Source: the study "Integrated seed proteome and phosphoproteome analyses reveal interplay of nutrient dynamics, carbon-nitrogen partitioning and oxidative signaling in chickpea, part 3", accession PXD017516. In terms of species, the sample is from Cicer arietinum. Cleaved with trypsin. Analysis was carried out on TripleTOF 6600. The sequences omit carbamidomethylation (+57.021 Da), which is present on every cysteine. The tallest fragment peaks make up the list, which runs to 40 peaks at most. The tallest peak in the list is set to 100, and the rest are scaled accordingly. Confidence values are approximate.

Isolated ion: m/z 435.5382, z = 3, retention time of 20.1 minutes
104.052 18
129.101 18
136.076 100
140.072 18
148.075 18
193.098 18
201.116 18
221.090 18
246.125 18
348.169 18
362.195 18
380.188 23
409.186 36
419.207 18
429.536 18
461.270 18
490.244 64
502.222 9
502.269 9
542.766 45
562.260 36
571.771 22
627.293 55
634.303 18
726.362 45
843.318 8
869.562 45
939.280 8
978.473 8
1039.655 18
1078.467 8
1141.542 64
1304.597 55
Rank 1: YGTEQVHEWR
How sure: 0.98
Mods: none
Mass error: -1.4 ppm
Bond coverage: 5 of 9
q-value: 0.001
Protein: phosphoglycerate mutase (2,3-diphosphoglycerate-dependent) (LOC101512537, A0A1S2Y7J8)
Protein positions: 217-226
Observed mass: 1303.593 Da
Order taken from the database: T3-Q5, E8-R10
Marked peaks: {"imm Y": 136.076, "a2": 193.098, "b2": 221.090, "y6-NH3^2": 419.207, "p-H2O^3": 429.536, "y3": 490.244, "y8^2": 542.766, "y9-H2O^2": 562.260, "y4": 627.293, "y5": 726.362, "y9": 1141.542, "p": 1304.597}